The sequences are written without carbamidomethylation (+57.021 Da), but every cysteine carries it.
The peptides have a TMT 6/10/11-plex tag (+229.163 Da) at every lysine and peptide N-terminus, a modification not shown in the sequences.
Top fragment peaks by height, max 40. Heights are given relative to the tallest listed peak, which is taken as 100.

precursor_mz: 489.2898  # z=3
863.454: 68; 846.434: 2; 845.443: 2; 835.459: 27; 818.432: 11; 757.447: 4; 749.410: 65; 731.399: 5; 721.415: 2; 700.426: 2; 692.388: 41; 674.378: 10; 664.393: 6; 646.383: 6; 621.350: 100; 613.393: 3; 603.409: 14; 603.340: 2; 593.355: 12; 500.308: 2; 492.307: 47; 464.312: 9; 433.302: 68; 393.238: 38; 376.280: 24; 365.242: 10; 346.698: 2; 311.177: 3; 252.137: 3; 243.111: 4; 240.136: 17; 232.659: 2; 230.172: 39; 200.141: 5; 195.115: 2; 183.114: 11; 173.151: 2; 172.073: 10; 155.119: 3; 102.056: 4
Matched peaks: 376.280 (y1 +K), 433.302 (y2 +G), 603.409 (y4 +LG), 393.238 (b1 +Y), 492.307 (b2 +V), 621.350 (b3 +E), 692.388 (b4 +A), 749.410 (b5 +G), 863.454 (b6 +N), 700.426 (y5-NH3), 757.447 (y6-NH3), 603.340 (b3-H2O), 674.378 (b4-H2O), 731.399 (b5-H2O), 845.443 (b6-H2O), 846.434 (b6-NH3), 365.242 (a1), 464.312 (a2), 593.355 (a3), 664.393 (a4), 721.415 (a5), 835.459 (a6), 172.073 (internal-GN), 243.111 (internal-AGN), 102.056 (imm(E)), 230.172 (cleaved tag)
Matches:
1. YVEAGNLGGK | 0.99
Modifications: only the fixed ones
Theoretical neutral mass: 1464.8342 Da
Mass error: +9.1 ppm
Explained intensity: 90%
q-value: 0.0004
Protein: Putative K(+)-stimulated pyrophosphate-energized sodium pump (hppA, B8FXV7)
Species: Desulfitobacterium hafniense

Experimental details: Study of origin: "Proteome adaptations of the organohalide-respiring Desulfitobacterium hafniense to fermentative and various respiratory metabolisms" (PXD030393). Sampled organism(s): Desulfitobacterium hafniense DCB-2. The sample: strain: DCB-2; material: cells; extract: OFF-Gel peptide fraction; fraction: 04. Digest: trypsin. MS/MS on Orbitrap Fusion Lumos, fragmentation by HCD.